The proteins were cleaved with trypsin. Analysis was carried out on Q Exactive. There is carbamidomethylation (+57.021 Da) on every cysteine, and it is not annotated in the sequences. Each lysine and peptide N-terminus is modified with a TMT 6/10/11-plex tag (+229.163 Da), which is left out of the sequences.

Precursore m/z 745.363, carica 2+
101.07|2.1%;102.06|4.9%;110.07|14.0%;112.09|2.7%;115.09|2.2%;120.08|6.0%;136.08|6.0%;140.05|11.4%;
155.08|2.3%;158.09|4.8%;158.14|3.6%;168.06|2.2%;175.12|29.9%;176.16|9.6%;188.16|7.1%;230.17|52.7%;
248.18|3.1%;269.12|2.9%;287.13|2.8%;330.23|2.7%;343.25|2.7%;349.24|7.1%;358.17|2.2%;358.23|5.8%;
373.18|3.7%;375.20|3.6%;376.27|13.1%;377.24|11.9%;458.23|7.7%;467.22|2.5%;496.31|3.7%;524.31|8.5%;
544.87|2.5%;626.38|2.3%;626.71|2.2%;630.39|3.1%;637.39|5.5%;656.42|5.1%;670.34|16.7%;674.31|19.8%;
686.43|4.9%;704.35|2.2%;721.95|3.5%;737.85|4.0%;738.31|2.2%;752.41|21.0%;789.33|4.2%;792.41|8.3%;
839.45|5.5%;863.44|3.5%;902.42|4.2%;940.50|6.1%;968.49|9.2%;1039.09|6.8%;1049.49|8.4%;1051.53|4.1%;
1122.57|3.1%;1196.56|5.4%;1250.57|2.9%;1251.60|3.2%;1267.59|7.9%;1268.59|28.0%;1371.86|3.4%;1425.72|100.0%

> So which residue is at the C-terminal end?
Arginine, i.e. R.

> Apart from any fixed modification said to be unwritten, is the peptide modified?
Yes, the peptide is modified: oxidation on M7.

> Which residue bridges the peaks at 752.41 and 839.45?
A difference of 87.04 is observed; it matches serine (S), residue mass 87.03.

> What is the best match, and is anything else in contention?
* FFLDSEM[Oxidation]AER (99%)

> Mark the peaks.
immonium E = 102.06, immonium R-NH3 = 112.09, immonium F = 120.08, y1-NH3 = 158.09, y1 = 175.12, cleaved tag = 230.17, y2-NH3 = 287.13, a1 = 349.24, y3-NH3 = 358.17, y3 = 375.20, b1 = 377.24, y4-CH4SO = 458.23, a2 = 496.31, b2 = 524.31, b3 = 637.39, y6-CH4SO = 674.31, y6 = 738.31, b4 = 752.41, y7-CH4SO = 789.33, b5 = 839.45, y8-CH4SO = 902.42, a6 = 940.50, b6 = 968.49, y9-CH4SO = 1049.49, b7-CH4SO = 1051.53, b8-CH4SO = 1122.57

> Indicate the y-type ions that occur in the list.
y1, y3 and y6.

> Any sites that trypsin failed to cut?
The peptide contains none.

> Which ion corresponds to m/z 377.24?
The peak at m/z 377.24 belongs to b1, i.e. the first residue (F), charge 1+.

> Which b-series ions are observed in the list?
b1, b2, b3, b4, b5 and b6.